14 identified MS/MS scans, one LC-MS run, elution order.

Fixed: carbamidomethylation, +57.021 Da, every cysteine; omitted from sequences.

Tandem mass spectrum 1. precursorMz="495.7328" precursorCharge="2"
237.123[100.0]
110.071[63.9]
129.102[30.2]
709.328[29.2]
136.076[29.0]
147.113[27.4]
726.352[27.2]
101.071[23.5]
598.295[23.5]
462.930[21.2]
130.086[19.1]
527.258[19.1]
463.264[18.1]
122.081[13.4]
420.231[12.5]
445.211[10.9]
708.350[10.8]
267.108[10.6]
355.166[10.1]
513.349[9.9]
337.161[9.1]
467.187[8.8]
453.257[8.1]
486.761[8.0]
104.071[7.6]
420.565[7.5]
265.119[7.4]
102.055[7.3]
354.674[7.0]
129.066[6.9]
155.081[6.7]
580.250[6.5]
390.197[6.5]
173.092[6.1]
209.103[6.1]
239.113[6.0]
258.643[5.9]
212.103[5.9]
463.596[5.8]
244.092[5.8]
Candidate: TYQAHQDK - 0.90
PTMs: none
Bond coverage: 6 of 7
Measured neutral mass: 989.451 Da
Peak identities: 101.071: Q immonium; 110.071: H immonium; 129.102: y(1)-H2O; 130.086: y(1)-NH3; 136.076: Y immonium; 147.113: y(1); 209.103: int. AH; 237.123: a(2); 244.092: int. QD; 265.119: b(2); 337.161: int. QAH; 354.674: y(6)-H2O++; 355.166: y(6)-NH3++; 390.197: y(3); 445.211: y(7)++; 527.258: y(4); 598.295: y(5); 709.328: y(6)-NH3; 726.352: y(6)

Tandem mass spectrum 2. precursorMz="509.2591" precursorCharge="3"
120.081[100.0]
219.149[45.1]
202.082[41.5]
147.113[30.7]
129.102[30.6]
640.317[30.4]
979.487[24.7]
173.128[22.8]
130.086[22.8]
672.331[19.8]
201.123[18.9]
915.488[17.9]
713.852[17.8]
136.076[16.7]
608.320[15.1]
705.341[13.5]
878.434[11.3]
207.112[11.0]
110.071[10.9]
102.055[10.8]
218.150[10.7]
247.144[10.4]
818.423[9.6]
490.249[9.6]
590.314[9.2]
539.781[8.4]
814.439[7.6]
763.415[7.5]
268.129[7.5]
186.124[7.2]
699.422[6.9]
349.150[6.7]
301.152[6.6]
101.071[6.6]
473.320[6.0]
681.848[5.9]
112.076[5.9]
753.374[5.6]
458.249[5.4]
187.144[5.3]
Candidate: VFSNVTDEM(+15.99)RIAK - 0.99
PTMs: oxidation on M9
Bond coverage: 8 of 12
Measured neutral mass: 1524.755 Da
Peak identities: 102.055: E immonium; 120.081: F immonium; 129.102: y(1)-H2O; 130.086: y(1)-NH3; 147.113: y(1); 201.123: y(2)-NH3; 202.082: int. SN; 218.150: y(2); 219.149: a(2); 247.144: b(2); 301.152: int. SNV; 349.150: int. FSN; 458.249: y(8)-CH4SO++; 490.249: y(8)++; 539.781: y(9)++; 608.320: y(11)-CH4SO++; 640.317: y(11)++; 705.341: y(12)-NH3++; 713.852: y(12)++; 763.415: y(6); 814.439: y(7)-CH4SO; 878.434: y(7); 915.488: y(8)-CH4SO; 979.487: y(8)

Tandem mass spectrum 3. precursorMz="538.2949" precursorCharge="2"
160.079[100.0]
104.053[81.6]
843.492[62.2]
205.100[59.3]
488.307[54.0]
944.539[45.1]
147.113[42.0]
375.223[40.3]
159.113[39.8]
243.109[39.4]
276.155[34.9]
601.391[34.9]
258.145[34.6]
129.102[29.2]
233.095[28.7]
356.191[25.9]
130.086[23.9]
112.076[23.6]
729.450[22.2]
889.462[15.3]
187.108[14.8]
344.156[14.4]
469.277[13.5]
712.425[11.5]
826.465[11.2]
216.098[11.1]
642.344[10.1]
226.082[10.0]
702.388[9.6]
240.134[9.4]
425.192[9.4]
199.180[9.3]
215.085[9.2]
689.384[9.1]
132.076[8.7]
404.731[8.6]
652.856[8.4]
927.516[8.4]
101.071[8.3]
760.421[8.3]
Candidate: MTNQILVEK - 0.99
PTMs: none
Bond coverage: 8 of 8
Measured neutral mass: 1074.575 Da
Peak identities: 101.071: Q immonium; 104.053: M immonium; 129.102: y(1)-H2O; 130.086: y(1)-NH3; 147.113: y(1); 205.100: a(2); 215.085: b(2)-H2O; 216.098: int. TN; 233.095: b(2); 243.109: int. NQ; 258.145: y(2)-H2O; 276.155: y(2); 344.156: int. TNQ; 356.191: int. NQI; 375.223: y(3); 469.277: int. NQIL; 488.307: y(4); 601.391: y(5); 712.425: y(6)-NH3; 729.450: y(6); 826.465: y(7)-NH3; 843.492: y(7); 927.516: y(8)-NH3; 944.539: y(8)

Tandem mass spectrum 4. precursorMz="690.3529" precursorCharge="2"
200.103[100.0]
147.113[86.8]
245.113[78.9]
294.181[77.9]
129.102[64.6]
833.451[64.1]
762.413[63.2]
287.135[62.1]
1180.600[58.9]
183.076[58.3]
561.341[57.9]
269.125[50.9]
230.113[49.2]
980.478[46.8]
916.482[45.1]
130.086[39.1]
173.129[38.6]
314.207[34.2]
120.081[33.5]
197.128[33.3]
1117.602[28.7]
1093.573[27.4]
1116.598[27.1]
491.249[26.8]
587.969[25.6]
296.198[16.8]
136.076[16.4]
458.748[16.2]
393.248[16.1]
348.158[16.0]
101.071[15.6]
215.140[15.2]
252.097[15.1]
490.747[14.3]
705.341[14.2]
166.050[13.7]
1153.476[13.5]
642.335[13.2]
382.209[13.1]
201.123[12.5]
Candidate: AQSLM(+15.99)ASNPAVFK - 0.99
PTMs: oxidation on M5
Bond coverage: 9 of 12
Measured neutral mass: 1378.691 Da
Peak identities: 101.071: Q immonium; 120.081: F immonium; 129.102: y(1)-H2O; 130.086: y(1)-NH3; 147.113: y(1); 173.129: int. SL-CO; 183.076: b(2)-NH3; 200.103: b(2); 201.123: int. SL; 269.125: b(3)-H2O; 287.135: b(3); 294.181: y(2); 348.158: int. SLM(+15.99); 382.209: b(4)-H2O; 393.248: y(3); 458.748: y(9)-CH4SO++; 490.747: y(9)++; 561.341: y(5); 762.413: y(7); 833.451: y(8); 916.482: y(9)-CH4SO; 980.478: y(9); 1093.573: y(10); 1116.598: y(11)-CH4SO; 1117.602: y(11)-CH4SO M+1; 1180.600: y(11)

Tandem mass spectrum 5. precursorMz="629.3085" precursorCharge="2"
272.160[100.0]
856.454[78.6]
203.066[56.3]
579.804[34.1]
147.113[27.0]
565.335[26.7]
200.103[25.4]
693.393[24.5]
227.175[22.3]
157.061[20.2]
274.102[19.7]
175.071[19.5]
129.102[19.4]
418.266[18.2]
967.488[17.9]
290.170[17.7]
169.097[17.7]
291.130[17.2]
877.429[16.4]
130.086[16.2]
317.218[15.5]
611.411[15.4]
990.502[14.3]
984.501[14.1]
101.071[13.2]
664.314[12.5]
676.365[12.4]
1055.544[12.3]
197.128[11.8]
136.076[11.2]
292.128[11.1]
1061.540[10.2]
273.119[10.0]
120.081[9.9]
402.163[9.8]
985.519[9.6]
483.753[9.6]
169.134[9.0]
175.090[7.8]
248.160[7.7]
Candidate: SDAQYQFTGIK - 0.99
PTMs: none
Bond coverage: 8 of 10
Measured neutral mass: 1256.602 Da
Peak identities: 101.071: Q immonium; 120.081: F immonium; 129.102: y(1)-H2O; 130.086: y(1)-NH3; 136.076: Y immonium; 147.113: y(1); 175.071: a(2); 200.103: int. AQ; 203.066: b(2); 272.160: int. TGI; 274.102: b(3); 292.128: int. QY; 317.218: y(3); 402.163: b(4); 418.266: y(4); 483.753: y(8)-H2O++; 565.335: y(5); 676.365: y(6)-NH3; 693.393: y(6); 856.454: y(7); 967.488: y(8)-NH3; 1055.544: y(9)

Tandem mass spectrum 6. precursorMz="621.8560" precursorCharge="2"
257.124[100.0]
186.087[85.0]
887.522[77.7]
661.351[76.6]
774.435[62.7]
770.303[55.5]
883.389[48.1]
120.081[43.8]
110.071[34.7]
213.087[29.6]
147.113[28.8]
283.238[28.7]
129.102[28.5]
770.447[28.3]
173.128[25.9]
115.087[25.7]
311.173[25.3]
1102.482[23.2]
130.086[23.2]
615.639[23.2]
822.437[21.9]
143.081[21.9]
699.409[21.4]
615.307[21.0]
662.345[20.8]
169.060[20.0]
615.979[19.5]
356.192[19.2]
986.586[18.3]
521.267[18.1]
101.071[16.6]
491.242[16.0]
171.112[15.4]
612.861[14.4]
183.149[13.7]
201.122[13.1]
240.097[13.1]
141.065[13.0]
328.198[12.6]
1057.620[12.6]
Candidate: ANAVLLGIQESK - 0.99
PTMs: none
Bond coverage: 7 of 11
Measured neutral mass: 1241.697 Da
Peak identities: 101.071: Q immonium; 129.102: y(1)-H2O; 130.086: y(1)-NH3; 147.113: y(1); 169.060: b(2)-NH3; 171.112: int. AV; 186.087: b(2); 240.097: b(3)-NH3; 257.124: b(3); 328.198: a(4); 356.192: b(4); 491.242: y(4); 661.351: y(6); 774.435: y(7); 887.522: y(8); 986.586: y(9); 1057.620: y(10)

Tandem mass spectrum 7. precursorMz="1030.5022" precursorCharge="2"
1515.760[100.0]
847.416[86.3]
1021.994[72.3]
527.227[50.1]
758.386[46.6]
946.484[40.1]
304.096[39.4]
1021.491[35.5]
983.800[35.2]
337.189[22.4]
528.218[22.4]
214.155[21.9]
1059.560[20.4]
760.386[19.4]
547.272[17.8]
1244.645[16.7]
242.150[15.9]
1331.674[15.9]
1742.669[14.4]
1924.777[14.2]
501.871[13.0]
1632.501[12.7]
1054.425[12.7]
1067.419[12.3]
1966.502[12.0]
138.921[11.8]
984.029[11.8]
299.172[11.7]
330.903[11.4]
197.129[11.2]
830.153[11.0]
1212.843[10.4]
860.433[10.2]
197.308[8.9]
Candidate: QIGMDPSSGQLVSGGVAEEAK - 0.99
PTMs: none
Bond coverage: 10 of 20
Measured neutral mass: 2058.990 Da
Peak identities: 214.155: a(2); 242.150: b(2); 299.172: b(3); 304.096: int. GMD; 527.227: b(5)-H2O; 528.218: b(5)-NH3; 547.272: y(5); 758.386: y(16)++; 760.386: y(8); 847.416: y(9); 946.484: y(10); 1021.491: p-H2O++; 1021.994: p-NH3++; 1059.560: y(11); 1244.645: y(13); 1331.674: y(14); 1515.760: y(16)

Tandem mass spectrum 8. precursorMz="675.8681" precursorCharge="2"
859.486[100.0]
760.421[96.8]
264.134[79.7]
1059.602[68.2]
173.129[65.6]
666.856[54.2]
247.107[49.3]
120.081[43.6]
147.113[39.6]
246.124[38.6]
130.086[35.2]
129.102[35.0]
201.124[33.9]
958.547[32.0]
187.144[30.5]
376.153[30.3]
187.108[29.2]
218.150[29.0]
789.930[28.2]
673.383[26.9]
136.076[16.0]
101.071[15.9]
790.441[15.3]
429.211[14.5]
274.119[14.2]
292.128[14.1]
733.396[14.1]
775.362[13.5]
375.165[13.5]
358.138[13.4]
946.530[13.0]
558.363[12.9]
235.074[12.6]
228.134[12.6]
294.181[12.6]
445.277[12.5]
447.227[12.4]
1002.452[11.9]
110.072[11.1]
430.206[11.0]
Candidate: QYTVVSDINLAK - 0.99
PTMs: none
Bond coverage: 9 of 11
Measured neutral mass: 1349.722 Da
Peak identities: 101.071: a(1); 129.102: y(1)-H2O; 130.086: y(1)-NH3; 136.076: Y immonium; 147.113: y(1); 187.108: int. VS; 201.124: y(2)-NH3; 218.150: y(2); 228.134: int. IN; 264.134: a(2); 274.119: b(2)-H2O; 292.128: b(2); 375.165: b(3)-H2O; 376.153: b(3)-NH3; 445.277: y(4); 558.363: y(5); 666.856: p-H2O++; 673.383: y(6); 760.421: y(7); 775.362: b(7)-H2O; 859.486: y(8); 958.547: y(9); 1059.602: y(10)

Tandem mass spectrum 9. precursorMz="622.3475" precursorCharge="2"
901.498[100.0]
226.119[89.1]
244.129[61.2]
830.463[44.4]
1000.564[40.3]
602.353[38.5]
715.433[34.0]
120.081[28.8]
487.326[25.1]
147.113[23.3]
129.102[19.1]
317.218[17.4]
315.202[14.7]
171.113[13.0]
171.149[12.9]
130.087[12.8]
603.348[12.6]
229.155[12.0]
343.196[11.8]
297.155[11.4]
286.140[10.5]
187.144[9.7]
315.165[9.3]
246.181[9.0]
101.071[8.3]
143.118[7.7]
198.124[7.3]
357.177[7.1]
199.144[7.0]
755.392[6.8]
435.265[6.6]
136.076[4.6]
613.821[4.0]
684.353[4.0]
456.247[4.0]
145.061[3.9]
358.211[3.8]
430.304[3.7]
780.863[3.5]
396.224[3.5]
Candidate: GSVVADLN(+0.98)GLAVK - 0.99
PTMs: deamidation on N8
Bond coverage: 11 of 12
Measured neutral mass: 1242.680 Da
Peak identities: 129.102: y(1)-H2O; 130.087: y(1)-NH3; 143.118: int. VA-CO; 145.061: b(2); 147.113: y(1); 171.113: int. VA; 171.149: int. VV-CO; 199.144: int. VV; 226.119: b(3)-H2O; 229.155: y(2)-NH3; 244.129: b(3); 246.181: y(2); 286.140: int. VAD; 315.202: a(4); 317.218: y(3); 343.196: b(4); 357.177: int. N(+0.98)GLA; 396.224: b(5)-H2O; 430.304: y(4); 487.326: y(5); 602.353: y(6); 715.433: y(7); 830.463: y(8); 901.498: y(9); 1000.564: y(10)

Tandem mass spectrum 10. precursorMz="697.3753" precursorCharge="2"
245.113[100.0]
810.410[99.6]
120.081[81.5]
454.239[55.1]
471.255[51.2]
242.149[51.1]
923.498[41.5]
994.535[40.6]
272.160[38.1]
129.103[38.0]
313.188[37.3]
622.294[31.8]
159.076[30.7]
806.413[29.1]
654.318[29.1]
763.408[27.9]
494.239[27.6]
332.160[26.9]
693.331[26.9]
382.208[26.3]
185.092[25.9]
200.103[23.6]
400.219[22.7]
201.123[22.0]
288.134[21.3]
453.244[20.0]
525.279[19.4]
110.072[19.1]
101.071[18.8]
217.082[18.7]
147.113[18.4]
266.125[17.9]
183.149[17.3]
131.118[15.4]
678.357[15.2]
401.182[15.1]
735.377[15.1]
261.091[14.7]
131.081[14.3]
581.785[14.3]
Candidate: SALQAIGVEAHQAV - 0.99
PTMs: none
Bond coverage: 8 of 13
Measured neutral mass: 1392.736 Da
Peak identities: 101.071: Q immonium; 110.072: H immonium; 131.081: a(2); 159.076: b(2); 200.103: int. QA; 242.149: int. LQ; 266.125: int. HQ; 272.160: b(3); 313.188: int. ALQ; 382.208: b(4)-H2O; 400.219: b(4); 453.244: b(5)-H2O; 454.239: y(4); 471.255: b(5); 525.279: y(5); 654.318: y(6); 735.377: y(7)-H2O; 810.410: y(8); 923.498: y(9); 994.535: y(10)

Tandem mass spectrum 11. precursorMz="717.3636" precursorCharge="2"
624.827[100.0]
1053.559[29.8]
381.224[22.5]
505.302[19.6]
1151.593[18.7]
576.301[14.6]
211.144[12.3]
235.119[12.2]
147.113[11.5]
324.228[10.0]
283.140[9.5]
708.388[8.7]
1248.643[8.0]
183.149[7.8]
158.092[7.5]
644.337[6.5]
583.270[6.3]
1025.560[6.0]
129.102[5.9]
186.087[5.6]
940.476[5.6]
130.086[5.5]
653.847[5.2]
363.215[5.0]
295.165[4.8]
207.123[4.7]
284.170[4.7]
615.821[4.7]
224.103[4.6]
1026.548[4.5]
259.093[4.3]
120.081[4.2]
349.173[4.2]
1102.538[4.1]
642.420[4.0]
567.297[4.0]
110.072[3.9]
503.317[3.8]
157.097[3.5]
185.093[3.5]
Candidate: NAPPGTSLISFSDK - 0.90
PTMs: none
Bond coverage: 5 of 13
Measured neutral mass: 1432.713 Da
Peak identities: 120.081: F immonium; 129.102: y(1)-H2O; 130.086: y(1)-NH3; 147.113: y(1); 158.092: a(2); 186.087: b(2); 283.140: b(3); 349.173: y(3); 567.297: y(11)-H2O++; 576.301: y(11)++; 583.270: y(5); 615.821: y(12)-H2O++; 624.827: y(12)++; 1151.593: y(11); 1248.643: y(12)

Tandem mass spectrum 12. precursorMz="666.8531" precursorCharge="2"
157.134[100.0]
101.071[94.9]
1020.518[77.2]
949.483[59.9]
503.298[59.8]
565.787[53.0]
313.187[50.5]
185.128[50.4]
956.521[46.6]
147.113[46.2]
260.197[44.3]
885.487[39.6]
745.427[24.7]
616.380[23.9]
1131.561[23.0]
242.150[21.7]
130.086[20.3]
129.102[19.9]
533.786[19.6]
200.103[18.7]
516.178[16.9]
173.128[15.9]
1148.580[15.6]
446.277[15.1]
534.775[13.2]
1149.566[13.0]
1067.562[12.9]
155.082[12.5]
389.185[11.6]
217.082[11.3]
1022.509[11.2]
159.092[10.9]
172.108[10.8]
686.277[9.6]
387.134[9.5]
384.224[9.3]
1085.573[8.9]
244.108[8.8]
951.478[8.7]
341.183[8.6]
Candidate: ALQAGM(+15.99)EIGWLK - 0.99
PTMs: oxidation on M6
Bond coverage: 9 of 11
Measured neutral mass: 1331.692 Da
Peak identities: 101.071: Q immonium; 129.102: y(1)-H2O; 130.086: y(1)-NH3; 147.113: y(1); 157.134: a(2); 159.092: W immonium; 172.108: int. QA-CO; 185.128: b(2); 200.103: int. QA; 242.150: int. LQ; 244.108: int. GW; 260.197: y(2); 313.187: b(3); 384.224: b(4); 446.277: y(3); 503.298: y(4); 565.787: y(10)-H2O++; 616.380: y(5); 745.427: y(6); 885.487: y(8)-CH4SO; 949.483: y(8); 956.521: y(9)-CH4SO; 1020.518: y(9); 1131.561: y(10)-NH3; 1148.580: y(10)

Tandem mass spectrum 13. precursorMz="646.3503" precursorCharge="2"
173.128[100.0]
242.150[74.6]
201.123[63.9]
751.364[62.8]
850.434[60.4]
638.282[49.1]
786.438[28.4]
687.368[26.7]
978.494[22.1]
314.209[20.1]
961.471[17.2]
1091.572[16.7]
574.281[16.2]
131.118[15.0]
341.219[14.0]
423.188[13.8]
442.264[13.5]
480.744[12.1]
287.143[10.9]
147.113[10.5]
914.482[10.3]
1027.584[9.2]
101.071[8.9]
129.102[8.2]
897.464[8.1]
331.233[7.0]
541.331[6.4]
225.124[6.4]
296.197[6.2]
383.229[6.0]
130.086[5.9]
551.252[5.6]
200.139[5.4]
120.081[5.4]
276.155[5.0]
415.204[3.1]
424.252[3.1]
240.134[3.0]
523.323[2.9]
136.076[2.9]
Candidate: SILQVLSQM(+15.99)EK - 0.99
PTMs: oxidation on M9
Bond coverage: 9 of 10
Measured neutral mass: 1290.686 Da
Peak identities: 101.071: Q immonium; 129.102: y(1)-H2O; 130.086: y(1)-NH3; 147.113: y(1); 173.128: a(2); 201.123: b(2); 242.150: int. LQ; 276.155: y(2); 296.197: b(3)-H2O; 314.209: b(3); 341.219: int. LQV; 423.188: y(3); 424.252: b(4)-H2O; 442.264: b(4); 480.744: y(8)-H2O++; 523.323: b(5)-H2O; 541.331: b(5); 551.252: y(4); 574.281: y(5)-CH4SO; 638.282: y(5); 687.368: y(6)-CH4SO; 751.364: y(6); 786.438: y(7)-CH4SO; 850.434: y(7); 961.471: y(8)-NH3; 978.494: y(8); 1027.584: y(9)-CH4SO; 1091.572: y(9)

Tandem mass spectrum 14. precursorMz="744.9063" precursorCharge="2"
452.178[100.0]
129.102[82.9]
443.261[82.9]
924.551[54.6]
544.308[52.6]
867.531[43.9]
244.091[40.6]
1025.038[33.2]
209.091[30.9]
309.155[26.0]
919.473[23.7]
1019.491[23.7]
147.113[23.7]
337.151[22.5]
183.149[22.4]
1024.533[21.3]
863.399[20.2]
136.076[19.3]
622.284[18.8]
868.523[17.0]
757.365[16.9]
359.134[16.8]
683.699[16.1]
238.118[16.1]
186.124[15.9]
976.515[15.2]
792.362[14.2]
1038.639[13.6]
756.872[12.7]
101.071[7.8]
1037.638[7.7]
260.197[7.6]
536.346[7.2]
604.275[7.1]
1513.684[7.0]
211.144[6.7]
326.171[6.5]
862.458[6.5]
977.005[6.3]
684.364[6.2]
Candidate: (-17.03)-QPGADLGPLITPQAK - 0.99
PTMs: cyclisation to pyroglutamate on the N-terminus
Bond coverage: 8 of 14
Measured neutral mass: 1487.798 Da
Peak identities: 101.071: Q immonium; 129.102: y(1)-H2O; 147.113: y(1); 183.149: int. PL-CO; 209.091: b(2); 211.144: int. PL; 238.118: a(3); 244.091: int. GAD; 309.155: a(4); 337.151: b(4); 443.261: y(4); 452.178: b(5); 544.308: y(5); 604.275: b(7)-H2O; 622.284: b(7); 867.531: y(8); 924.551: y(9); 1037.638: y(10)

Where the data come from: The biological source of the sample is Homo sapiens. The sample: method: Q Exactive, LC-MS/MS. The fragmentation method was HCD.